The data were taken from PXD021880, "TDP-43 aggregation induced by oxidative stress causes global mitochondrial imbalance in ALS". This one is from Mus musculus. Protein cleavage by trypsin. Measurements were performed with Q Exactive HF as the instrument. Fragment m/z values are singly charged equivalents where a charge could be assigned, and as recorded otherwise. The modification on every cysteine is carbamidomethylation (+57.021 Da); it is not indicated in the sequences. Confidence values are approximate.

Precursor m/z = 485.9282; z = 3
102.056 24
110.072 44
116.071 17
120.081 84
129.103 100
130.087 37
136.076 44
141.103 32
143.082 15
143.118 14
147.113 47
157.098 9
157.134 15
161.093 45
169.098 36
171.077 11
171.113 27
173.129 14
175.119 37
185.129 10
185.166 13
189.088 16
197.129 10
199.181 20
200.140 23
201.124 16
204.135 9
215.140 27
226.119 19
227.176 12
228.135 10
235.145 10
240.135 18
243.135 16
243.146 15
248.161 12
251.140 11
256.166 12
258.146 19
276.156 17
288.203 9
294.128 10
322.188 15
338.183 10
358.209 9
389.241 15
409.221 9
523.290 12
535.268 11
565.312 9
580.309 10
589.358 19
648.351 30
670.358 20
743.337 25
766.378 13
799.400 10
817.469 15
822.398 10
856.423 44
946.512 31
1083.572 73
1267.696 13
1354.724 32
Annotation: 147.113 y1 +K; 276.156 y2 +E; 389.241 y3 +L; 589.358 y5 +SL; 817.469 y7 +EV; 946.512 y8 +E; 1083.572 y9 +H; 1267.696 y11 +AL; 1354.724 y12 +S; 189.088 b2 +TS; 129.103 y1-H2O; 130.087 y1-NH3; 258.146 y2-H2O; 171.077 b2-H2O; 161.093 a2; 322.188 int(ALH); 409.221 int(SALH); 102.056 imm. E; 110.072 imm. H
Peptide call: TSALHEEVSLLEK (99%)
Chemical formula: C63H106N16O23
Protein match: TATA box-binding protein-associated factor RNA polymerase I subunit B (Taf1b, P97358)
Neutral mass: 1454.763 Da
Residues the ladder does not order: A3-L4, E7-V8, S9-L10